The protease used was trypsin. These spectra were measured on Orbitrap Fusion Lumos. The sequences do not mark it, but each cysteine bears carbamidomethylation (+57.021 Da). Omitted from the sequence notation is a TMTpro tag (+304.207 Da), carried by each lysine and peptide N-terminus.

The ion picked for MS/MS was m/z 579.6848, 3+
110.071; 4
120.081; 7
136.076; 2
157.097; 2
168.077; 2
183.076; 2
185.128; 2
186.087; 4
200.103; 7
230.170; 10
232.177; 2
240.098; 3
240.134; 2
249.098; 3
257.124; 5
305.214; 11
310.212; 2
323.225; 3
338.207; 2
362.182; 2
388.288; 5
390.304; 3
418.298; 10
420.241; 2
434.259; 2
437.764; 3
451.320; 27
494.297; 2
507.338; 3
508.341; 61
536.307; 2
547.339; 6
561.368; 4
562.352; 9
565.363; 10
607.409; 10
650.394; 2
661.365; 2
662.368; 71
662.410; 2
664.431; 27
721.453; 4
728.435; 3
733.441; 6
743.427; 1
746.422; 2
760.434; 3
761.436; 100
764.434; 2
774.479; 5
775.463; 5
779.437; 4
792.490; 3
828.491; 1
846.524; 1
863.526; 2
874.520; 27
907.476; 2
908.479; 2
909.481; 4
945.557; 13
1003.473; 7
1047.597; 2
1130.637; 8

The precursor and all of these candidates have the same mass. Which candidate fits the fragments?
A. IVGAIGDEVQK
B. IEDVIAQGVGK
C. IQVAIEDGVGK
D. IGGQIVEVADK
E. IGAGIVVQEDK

B

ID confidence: very high, 99%
Labelled peaks: [(451.320, "y1"), (508.341, "y2"), (607.409, "y3"), (664.431, "y4"), (792.490, "y5"), (863.526, "y6"), (418.298, "b1"), (547.339, "b2"), (662.368, "b3"), (761.436, "b4"), (874.520, "b5"), (945.557, "b6"), (1130.637, "b8"), (775.463, "y5-NH3"), (743.427, "b4-H2O"), (390.304, "a1"), (733.441, "a4"), (846.524, "a5"), (157.097, "int(GV)"), (185.128, "int(IA)"), (186.087, "int(QG)"), (200.103, "int(AQ)"), (257.124, "int(AQG)"), (305.214, "whole tag")]